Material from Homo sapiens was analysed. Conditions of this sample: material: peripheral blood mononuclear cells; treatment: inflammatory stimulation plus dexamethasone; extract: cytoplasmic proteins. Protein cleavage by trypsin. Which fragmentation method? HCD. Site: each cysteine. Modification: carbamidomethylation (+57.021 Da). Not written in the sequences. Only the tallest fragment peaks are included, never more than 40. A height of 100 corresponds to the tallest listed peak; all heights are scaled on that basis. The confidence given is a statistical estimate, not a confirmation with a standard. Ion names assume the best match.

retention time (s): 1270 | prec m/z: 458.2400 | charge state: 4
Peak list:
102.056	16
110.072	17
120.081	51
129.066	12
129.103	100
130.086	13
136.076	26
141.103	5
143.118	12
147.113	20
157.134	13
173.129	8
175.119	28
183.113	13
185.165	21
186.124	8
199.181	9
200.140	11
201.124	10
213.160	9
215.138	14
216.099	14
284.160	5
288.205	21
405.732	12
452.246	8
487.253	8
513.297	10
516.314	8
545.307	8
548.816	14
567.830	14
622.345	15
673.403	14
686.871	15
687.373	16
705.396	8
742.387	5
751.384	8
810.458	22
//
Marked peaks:
- imm. E, 102.056
- imm. H, 110.072
- imm. F, 120.081
- y1+, 175.119
- b2+, 216.099
- y2+, 288.205
- y6++, 405.732
- y8++, 513.297
- y4+, 545.307
- y9++, 548.816
- y10++, 622.345
- y5+, 673.403
- y11++, 686.871
- y11++ isotope, 687.373
- y12-H2O++, 742.387
- y12++, 751.384
- y6+, 810.458
Peptide call: TNLEEFASKHKQEIR
Estimated confidence: probable, 90%
PTMs: none | Formula: C79H128N24O26 | Theoretical neutral mass: 1828.9432 Da | Error: -6.7 ppm | Share of listed intensity explained: 44% | Backbone bonds with an ion: 11 of 14 | From protein: Vacuolar-sorting protein SNF8 (SNF8, Q96H20)